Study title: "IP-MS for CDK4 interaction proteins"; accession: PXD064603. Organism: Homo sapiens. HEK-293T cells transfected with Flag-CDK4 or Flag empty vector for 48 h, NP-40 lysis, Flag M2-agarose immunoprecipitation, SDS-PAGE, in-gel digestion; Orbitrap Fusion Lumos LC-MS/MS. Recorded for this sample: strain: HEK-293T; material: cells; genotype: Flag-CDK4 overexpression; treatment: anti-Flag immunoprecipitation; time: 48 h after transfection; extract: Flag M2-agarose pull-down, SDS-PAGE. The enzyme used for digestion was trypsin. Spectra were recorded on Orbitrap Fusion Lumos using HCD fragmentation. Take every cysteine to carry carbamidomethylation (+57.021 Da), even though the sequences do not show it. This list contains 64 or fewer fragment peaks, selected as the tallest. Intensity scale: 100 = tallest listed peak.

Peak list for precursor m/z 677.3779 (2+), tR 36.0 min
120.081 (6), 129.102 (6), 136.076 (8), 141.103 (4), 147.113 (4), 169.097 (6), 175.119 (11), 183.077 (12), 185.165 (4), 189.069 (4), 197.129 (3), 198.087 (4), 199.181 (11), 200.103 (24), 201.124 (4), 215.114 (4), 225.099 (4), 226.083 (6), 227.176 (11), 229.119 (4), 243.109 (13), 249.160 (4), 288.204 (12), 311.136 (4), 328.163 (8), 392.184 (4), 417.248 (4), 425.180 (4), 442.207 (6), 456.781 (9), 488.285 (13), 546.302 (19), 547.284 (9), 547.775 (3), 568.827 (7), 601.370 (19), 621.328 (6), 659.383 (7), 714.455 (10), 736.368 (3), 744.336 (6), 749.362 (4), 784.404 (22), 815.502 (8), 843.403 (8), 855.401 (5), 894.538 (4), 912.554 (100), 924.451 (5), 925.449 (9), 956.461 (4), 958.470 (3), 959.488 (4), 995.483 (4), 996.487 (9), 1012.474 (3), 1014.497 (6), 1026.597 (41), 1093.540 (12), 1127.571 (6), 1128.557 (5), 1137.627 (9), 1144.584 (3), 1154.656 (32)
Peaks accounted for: 175.12 y1 +R, 288.20 y2 +L, 417.25 y3 +E, 488.29 y4 +A, 601.37 y5 +L, 714.46 y6 +L, 815.50 y7 +T, 912.55 y8 +P, 456.78 y8++, 1026.60 y9 +N, 1154.66 y10 +Q, 200.10 b2 +AQ, 328.16 b3 +Q, 442.21 b4 +N, 894.54 y8-H2O, 1137.63 y10-NH3, 568.83 y10-H2O++, 183.08 b2-NH3, 311.14 b3-NH3, 425.18 b4-NH3, 736.37 b7-NH3, 199.18 LL-CO internal, 215.11 QN-CO internal, 227.18 LL internal, 243.11 QN internal
Proposed sequence: AQQNPTLLAELR, 0.99
Modified residues: none
Chemical formula: C58H100N18O19
Share of listed intensity explained: 62%
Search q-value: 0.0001
Order not shown by the fragments: A1-Q2